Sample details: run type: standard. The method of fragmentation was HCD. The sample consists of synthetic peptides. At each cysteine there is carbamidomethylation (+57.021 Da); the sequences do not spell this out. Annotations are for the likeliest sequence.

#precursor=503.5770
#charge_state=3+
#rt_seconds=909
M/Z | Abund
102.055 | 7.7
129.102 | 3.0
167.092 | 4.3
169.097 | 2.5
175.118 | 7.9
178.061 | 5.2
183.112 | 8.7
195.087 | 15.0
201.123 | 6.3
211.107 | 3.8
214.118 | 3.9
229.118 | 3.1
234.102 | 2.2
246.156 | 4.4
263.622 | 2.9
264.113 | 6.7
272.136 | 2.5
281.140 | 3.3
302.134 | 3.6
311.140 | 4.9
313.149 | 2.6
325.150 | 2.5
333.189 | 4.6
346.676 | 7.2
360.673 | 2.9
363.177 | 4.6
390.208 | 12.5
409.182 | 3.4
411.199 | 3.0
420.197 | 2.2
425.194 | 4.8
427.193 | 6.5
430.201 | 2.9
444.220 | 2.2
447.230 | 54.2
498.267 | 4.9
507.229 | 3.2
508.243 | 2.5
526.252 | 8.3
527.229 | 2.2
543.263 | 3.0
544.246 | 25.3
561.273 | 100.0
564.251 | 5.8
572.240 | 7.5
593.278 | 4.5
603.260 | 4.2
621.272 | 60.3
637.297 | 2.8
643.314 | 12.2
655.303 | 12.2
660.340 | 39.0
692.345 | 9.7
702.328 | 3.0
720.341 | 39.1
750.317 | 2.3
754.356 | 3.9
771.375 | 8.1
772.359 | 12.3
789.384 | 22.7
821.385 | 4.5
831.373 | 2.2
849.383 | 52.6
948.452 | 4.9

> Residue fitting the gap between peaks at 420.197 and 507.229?
The two peaks differ by 87.032; this matches serine (S), residue mass 87.032.

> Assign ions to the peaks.
175.118 is y1, 246.156 is y2, 333.189 is y3, 390.208 is y4, 447.230 is y5, 561.273 is y6, 281.140 is y6^2, 660.340 is y7, 789.384 is y8, 195.087 is b2, 363.177 is b4, 420.197 is b5, 507.229 is b6, 564.251 is b7, 621.272 is b8, 311.140 is b8^2, 720.341 is b9, 360.673 is b9^2, 849.383 is b10, 425.194 is b10^2, 948.452 is b11, 430.201 is y5-NH3, 543.263 is y6-H2O, 544.246 is y6-NH3, 272.136 is y6-H2O^2, 643.314 is y7-NH3, 771.375 is y8-H2O, 772.359 is y8-NH3, 603.260 is b8-H2O, 302.134 is b8-H2O^2, 702.328 is b9-H2O, 831.373 is b10-H2O, 167.092 is a2, 593.278 is a8, 692.345 is a9, 821.385 is a10, 169.097 is int PA, 201.123 is int VE-CO, 211.107 is int VE-H2O, 214.118 is int VN, 229.118 is int VE, 313.149 is int PAGS, 427.193 is int PAGSGG, 102.055 is immonium E

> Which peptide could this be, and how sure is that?
GHPAGSGGVEVNGGSAR (99%)

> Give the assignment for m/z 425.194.
m/z 425.194 is b10^2: the first 10 residues (GHPAGSGGVE), charge 2+.

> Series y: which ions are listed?
y1, y2, y3, y4, y5, y6, y7 and y8.

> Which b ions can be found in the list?
b2, b4, b5, b6, b7, b8, b9, b10 and b11.

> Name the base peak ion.
m/z 561.273 is y6: the last 6 residues (NGGSAR), charge 1+.